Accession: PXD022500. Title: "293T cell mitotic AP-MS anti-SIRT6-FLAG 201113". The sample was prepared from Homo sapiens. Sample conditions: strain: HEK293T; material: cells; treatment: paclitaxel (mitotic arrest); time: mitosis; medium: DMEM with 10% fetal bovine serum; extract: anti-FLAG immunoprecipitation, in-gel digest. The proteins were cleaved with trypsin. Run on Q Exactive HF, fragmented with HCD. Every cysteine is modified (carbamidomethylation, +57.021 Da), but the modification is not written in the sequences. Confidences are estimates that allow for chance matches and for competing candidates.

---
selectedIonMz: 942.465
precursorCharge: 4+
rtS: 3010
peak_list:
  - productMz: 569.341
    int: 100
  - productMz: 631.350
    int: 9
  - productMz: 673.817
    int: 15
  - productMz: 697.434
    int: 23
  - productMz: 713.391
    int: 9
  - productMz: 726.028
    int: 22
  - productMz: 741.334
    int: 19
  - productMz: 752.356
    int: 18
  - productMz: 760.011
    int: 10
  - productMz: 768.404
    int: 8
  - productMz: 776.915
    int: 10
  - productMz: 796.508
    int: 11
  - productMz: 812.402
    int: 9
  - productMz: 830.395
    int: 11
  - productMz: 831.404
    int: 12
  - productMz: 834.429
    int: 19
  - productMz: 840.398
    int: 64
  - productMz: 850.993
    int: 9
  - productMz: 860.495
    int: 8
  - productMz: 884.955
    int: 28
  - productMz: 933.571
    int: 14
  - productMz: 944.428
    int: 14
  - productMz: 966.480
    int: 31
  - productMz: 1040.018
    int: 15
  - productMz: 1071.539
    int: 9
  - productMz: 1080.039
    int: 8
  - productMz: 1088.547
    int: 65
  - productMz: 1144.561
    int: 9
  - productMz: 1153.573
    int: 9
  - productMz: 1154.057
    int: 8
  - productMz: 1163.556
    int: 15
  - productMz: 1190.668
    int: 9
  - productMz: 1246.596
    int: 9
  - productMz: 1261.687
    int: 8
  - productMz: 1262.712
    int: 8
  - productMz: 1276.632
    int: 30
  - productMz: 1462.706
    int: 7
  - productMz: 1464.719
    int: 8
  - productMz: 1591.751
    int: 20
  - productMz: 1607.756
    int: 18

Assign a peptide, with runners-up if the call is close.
{"AAFGGAEHVPPELWEPFYTDQYAQEHVKPPVTR": "99%"}

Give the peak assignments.
569.341: y5, 631.350: y11^2, 697.434: y6, 726.028: y18^3, 741.334: b8, 752.356: int(PPELWE), 768.404: y13-17^2, 776.915: y13^2, 796.508: y7, 812.402: a9, 834.429: y14^2, 840.398: b9, 884.955: y15^2, 933.571: y8, 966.480: y16^2, 1040.018: y17^2, 1080.039: y18-17^2, 1088.547: y18^2, 1144.561: y19-17^2, 1163.556: b12, 1190.668: y10, 1261.687: y11, 1276.632: b13, 1462.706: b14, 1591.751: b15